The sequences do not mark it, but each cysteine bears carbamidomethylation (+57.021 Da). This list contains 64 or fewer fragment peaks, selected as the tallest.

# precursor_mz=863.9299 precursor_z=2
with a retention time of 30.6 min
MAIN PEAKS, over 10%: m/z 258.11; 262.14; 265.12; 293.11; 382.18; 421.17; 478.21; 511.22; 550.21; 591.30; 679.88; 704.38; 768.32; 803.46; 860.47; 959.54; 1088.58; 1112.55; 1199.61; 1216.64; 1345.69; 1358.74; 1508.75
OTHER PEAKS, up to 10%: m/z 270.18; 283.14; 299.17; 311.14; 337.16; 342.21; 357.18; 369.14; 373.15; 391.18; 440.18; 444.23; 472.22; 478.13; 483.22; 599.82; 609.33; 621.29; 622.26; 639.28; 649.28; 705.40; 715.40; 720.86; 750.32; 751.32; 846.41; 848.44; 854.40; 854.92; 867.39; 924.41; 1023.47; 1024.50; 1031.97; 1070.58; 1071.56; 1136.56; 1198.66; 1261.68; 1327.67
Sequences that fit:
1. AFYEQEVGVLISEDK | very high, 99%
Mods: none
Formula: C78H119N17O27
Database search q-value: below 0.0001
Organism: Myxococcus xanthus
Observed mass: 1725.845 Da
Order taken from the database: A1-F2, D14-K15
What each peak is:
  860.47 y8
  478.21 y4
  959.54 y9
  1088.58 y10
  704.38 y6
  1216.64 y11
  1345.69 y12
  293.11 int YE
  591.30 y5
  382.18 b3
  1199.61 y11-NH3
  421.17 int YEQ
  262.14 y2
  1508.75 y13
  768.32 b6
  511.22 b4
  803.46 y7
  265.12 int YE-CO
  258.11 int EQ
  550.21 int YEQE
  1327.67 y12-H2O
  639.28 b5
  1023.47 b9
  867.39 b7
  283.14 int FY-CO
  924.41 b8
  854.92 prec-H2O^2+
  391.18 y3
  599.82 y11-H2O^2+
  622.26 b5-NH3
  483.22 a4
  270.18 int GVL
  357.18 int QEV
  311.14 int FY
  750.32 b6-H2O
  1070.58 y10-H2O
  1071.56 y10-NH3
  1136.56 b10

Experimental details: The sample was taken from Myxococcus xanthus DK 1622. Experimental condition: strain: DK1622 background; material: cells. Digestion of the proteins employed trypsin. Mass spectrometer Orbitrap Exploris 480, fragmentation HCD.